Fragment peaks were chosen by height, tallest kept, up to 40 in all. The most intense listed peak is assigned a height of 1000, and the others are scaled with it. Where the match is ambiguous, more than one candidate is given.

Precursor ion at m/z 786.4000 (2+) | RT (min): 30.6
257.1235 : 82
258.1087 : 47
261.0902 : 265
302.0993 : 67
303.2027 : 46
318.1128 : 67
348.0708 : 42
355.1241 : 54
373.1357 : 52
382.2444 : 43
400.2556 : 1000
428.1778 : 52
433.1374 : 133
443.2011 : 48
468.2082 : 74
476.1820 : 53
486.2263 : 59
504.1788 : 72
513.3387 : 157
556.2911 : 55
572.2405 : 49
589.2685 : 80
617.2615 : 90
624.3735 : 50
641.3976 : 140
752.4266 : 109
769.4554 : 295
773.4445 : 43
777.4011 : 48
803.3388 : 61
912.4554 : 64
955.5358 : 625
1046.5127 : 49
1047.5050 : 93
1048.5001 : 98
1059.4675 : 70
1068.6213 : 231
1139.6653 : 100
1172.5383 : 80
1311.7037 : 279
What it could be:
1. MEGDALWQQLPVGK: very strong, 99%
PTMs: none
Calculated mass: 1570.7814 Da
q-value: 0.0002
Protein: Aconitate hydratase (acnA, Q1DCK3)
Precursor neutral mass: 1570.785 Da
Stretches of unproven order: M1-E2, V12-K14
Peak labels: {"400.2556": "y4", "955.5358": "y8", "769.4554": "y7", "1311.7037": "y12", "261.0902": "b2", "1068.6213": "y9", "513.3387": "y5", "641.3976": "y6", "433.1374": "b4", "752.4266": "y7-NH3", "1139.6653": "y10", "617.2615": "b6", "257.1235": "int. QQ", "589.2685": "a6", "1172.5383": "b10", "504.1788": "b5", "302.0993": "int. EGD", "318.1128": "b3", "803.3388": "b7", "556.2911": "int. LWQQ", "476.1820": "a5", "373.1357": "int. EGDA", "624.3735": "y6-NH3", "443.2011": "int. WQQ", "303.2027": "y3", "382.2444": "y4-H2O"}

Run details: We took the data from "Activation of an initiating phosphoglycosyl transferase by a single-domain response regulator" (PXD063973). Sample species: Myxococcus xanthus DK 1622. Sample conditions: strain: DK1622 background; material: cells. The proteins had been digested by trypsin. The measurements used Orbitrap Exploris 480 as the mass spectrometer and HCD for fragmentation.